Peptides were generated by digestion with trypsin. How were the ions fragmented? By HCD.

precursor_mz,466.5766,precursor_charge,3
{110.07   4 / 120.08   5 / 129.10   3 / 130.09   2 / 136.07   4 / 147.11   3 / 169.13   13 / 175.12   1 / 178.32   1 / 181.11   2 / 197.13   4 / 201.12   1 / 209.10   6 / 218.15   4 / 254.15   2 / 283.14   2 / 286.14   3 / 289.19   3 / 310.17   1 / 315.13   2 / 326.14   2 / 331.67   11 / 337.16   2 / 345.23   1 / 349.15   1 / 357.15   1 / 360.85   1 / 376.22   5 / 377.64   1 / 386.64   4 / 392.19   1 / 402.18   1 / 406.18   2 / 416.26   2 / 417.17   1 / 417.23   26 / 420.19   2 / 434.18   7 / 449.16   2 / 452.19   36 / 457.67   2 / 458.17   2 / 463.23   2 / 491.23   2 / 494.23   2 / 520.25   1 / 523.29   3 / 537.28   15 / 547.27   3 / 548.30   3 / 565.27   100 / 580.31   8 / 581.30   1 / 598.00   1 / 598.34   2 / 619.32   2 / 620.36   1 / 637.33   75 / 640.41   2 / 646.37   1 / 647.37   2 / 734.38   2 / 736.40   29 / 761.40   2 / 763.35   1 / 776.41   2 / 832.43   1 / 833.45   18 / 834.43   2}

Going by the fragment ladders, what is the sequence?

The uncharged mass of the precursor at m/z 466.5766 (3+) is 1396.708 Da.

From the C-terminus, the y series, with water plus one proton (19.018) as its origin:
y1 147.11: +128.09 = K
y2 218.15: +71.04 = A
y3 289.19: +71.04 = A
y4 376.22: +87.03 = S
y5 523.29: +147.07 = F
y6 580.31: +57.02 = G
y7 637.33: +57.02 = G
y8 736.40: +99.07 = V
y9 833.45: +97.05 = P
Delta mass, final y ion to intact peptide (MH+): 564.27 = residues not identified by this step

b ladder from the N-terminus, baseline proton = 1.007:
b2 209.10: +208.09 = maybe A + H; order not shown
b(n) 337.16: +128.06 = maybe Q, or A + G; order not shown
b(n) 452.19: +115.03 = D
b(n) 565.27: +113.08 = L/I

That gives <gap 208.09><gap 128.06>DLPVGGFSAAK; these steps do not settle the rest. Any L could be I.

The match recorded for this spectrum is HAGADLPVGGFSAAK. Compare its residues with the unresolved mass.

208.09 = HA (calculated 208.096)
128.06 = GA (calculated 128.059)
Whole peptide: calculated 1396.710 Da, measured 1396.708.

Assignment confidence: 0.95
Annotation: Imm-H 110.07 | Imm-F 120.08 | y1-H2O 129.10 | y1-NH3 130.09 | y1 147.11 | PV-CO internal 169.13 | a2 181.11 | PV internal 197.13 | y2-NH3 201.12 | b2 209.10 | y2 218.15 | PVG internal 254.15 | b6++ 283.14 | y3 289.19 | AGAD internal 315.13 | b7++ 331.67 | b4 337.16 | GGFS internal 349.15 | y4 376.22 | y9++ 417.23 | b5-H2O 434.18 | b5 452.19 | y5 523.29 | a6 537.28 | b6-H2O 547.27 | b6 565.27 | y6 580.31 | y7-H2O 619.32 | y7 637.33 | y8 736.40 | y9 833.45